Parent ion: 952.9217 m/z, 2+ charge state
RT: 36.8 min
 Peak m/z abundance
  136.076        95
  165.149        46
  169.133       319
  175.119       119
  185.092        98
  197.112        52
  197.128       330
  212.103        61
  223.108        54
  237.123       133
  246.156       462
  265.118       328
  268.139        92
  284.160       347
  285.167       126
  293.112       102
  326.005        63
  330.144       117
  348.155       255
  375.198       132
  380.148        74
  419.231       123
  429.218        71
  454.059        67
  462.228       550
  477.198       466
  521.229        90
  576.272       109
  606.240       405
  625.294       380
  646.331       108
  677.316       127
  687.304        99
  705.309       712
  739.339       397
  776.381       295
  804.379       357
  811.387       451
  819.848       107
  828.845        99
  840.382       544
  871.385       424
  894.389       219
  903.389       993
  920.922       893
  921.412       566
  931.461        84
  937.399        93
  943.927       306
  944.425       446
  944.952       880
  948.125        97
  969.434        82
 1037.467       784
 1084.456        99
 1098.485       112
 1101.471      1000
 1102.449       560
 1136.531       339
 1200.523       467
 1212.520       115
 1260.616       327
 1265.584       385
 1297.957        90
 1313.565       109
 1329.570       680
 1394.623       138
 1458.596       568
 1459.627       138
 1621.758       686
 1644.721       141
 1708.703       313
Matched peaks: [(175.12, "y1 +R"), (246.16, "y2 +A"), (375.20, "y3 +E"), (462.23, "y4 +S"), (625.29, "y5 +Y"), (739.34, "y6 +N"), (840.38, "y7 +T"), (1101.47, "y9 +M(ox)N"), (1200.52, "y10 +V"), (1329.57, "y11 +E"), (1458.60, "y12 +E"), (1708.70, "y14 +SY"), (903.39, "y15++ +P"), (197.13, "b2 +VP"), (284.16, "b3 +S"), (576.27, "b5 +YE"), (705.31, "b6 +E"), (804.38, "b7 +V"), (937.40, "y8-NH3"), (1037.47, "y9-CH4SO"), (1136.53, "y10-CH4SO"), (1394.62, "y12-CH4SO"), (1644.72, "y14-CH4SO"), (871.39, "y15-CH4SO++"), (894.39, "y15-H2O++"), (429.22, "b4-H2O"), (687.30, "b6-H2O"), (169.13, "a2"), (677.32, "a6"), (776.38, "a7"), (920.92, "p-CH4SO++"), (943.93, "p-H2O++"), (185.09, "int. PS"), (265.12, "int. YE-CO"), (293.11, "int. YE"), (330.14, "int. PSY-H2O"), (348.16, "int. PSY"), (477.20, "int. PSYE"), (606.24, "int. PSYEE"), (136.08, "immonium Y"), (944.43, "p-H2O++ iso1")]
Peptide matches: {"VPSYEEVM(ox)NTNYSEAR": "confident, 99%"}
PTMs: oxidation on M8
Matched intensity: 71%
Backbone bonds with an ion: 14 of 15
Protein: Transmembrane protein 51 (TMEM51, Q9NW97)
Position in protein: 131-146
Residues the ladder does not order: M8-N9

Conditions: Biological source: Homo sapiens. The experiment used HCD for fragmentation.